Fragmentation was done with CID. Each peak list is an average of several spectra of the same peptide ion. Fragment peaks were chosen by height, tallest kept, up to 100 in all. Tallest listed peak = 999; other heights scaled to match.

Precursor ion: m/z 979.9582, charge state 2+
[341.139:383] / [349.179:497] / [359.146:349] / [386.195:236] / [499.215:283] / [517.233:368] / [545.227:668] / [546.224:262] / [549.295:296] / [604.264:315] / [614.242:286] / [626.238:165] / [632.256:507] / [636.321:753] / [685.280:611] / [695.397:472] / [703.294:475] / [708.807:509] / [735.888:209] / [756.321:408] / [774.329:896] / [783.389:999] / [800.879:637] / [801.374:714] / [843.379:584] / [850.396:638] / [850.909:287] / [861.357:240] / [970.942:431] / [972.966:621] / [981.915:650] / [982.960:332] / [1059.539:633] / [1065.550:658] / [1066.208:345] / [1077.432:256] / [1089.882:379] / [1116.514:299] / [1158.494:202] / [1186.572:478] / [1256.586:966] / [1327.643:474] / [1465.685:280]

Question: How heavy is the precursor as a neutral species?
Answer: Result 1957.902 Da; calc: (m/z − 1.00728) × 2.

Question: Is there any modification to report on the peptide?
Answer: No, none to report.

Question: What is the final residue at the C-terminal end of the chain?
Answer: The residue is arginine (R).

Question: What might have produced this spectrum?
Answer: DGSVWSAASDTVFSSLSSR, very high, 99%

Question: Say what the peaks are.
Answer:
341.139: b_4-H2O
349.179: y_3
359.146: b_4
517.233: a_5
545.227: b_5
546.224: b_5 isotope
549.295: y_5
604.264: a_6
614.242: b_6-H2O
632.256: b_6
636.321: y_6
685.280: b_7-H2O
703.294: b_7
756.321: b_8-H2O
774.329: b_8
783.389: y_7
800.879: y_15^2+
801.374: y_15^2+ isotope
850.396: y_16^2+
850.909: y_16^2+ isotope
861.357: b_9
970.942: parent-H2O^2+
1077.432: b_11
1158.494: b_12-H2O
1256.586: y_12
1327.643: y_13

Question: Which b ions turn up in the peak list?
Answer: b4, b5, b6, b7, b8, b9 and b11.

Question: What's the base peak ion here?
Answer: m/z 783.389: y_7, the last 7 residues (FSSLSSR), charge 1+.